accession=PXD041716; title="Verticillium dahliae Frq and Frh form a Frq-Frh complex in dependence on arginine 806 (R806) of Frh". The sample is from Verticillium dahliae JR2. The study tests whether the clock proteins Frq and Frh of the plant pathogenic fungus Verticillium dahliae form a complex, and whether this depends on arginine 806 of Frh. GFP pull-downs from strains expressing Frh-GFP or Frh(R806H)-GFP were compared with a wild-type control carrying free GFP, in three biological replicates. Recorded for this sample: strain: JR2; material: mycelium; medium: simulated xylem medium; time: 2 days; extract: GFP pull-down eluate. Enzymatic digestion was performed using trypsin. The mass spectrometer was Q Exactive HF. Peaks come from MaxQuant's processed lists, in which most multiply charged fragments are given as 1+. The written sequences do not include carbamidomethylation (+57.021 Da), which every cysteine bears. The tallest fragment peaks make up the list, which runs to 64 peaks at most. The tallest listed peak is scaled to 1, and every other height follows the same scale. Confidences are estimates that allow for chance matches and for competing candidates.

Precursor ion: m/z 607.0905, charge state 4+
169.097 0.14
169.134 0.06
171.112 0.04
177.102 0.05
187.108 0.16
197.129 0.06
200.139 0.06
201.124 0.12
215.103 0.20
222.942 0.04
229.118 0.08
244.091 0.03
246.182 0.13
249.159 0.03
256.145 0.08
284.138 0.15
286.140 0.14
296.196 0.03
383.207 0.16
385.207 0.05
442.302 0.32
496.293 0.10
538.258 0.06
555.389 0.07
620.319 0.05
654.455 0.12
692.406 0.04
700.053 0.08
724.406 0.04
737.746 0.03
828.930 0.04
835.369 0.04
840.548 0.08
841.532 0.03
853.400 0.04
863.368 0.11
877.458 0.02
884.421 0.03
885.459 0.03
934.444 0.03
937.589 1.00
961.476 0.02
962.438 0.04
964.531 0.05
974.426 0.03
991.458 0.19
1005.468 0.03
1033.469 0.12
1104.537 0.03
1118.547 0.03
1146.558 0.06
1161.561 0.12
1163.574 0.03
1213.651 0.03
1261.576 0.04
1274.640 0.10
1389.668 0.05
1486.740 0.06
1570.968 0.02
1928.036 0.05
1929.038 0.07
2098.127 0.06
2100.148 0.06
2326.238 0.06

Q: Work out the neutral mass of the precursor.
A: Mass (neutral) 2424.333 Da, computed as (m/z − 1.00728) × 4.

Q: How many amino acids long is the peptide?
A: 22 residues.

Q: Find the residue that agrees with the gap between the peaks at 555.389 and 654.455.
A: A difference of 99.066 is observed; it matches valine (V), residue mass 99.068.

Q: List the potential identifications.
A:
- VDLGIGAYRDDNAKPWVLPVVK (0.90)

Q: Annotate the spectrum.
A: 169.134 is int(PV-28), 171.112 is int(LG), 187.108 is a(2), 197.129 is int(PV), 200.139 is int(AK), 201.124 is int(DL-28), 215.103 is b(2), 229.118 is int(DL), 246.182 is y(2), 256.145 is int(PW-28), 284.138 is int(PW), 286.140 is int(DLG), 296.196 is int(PVV), 383.207 is int(PWV), 385.207 is b(4), 442.302 is y(4), 496.293 is int(PWVL), 555.389 is y(5), 654.455 is y(6), 700.053 is y(19)(3+), 737.746 is y(20)(3+), 937.589 is y(8), 964.531 is y(17)(2+), 1928.036 is y(17), 1929.038 is y(17) 13C, 2098.127 is y(19), 2326.238 is y(21)

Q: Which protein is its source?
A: Aspartate aminotransferase (BJF96_g9095, A0AA45AHJ9), residues 74 to 95; number of other genes with the same peptide: 1.

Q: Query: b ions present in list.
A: b2 and b4.

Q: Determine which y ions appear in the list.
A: y2, y4, y5, y6, y8, y17, y19, y20 and y21.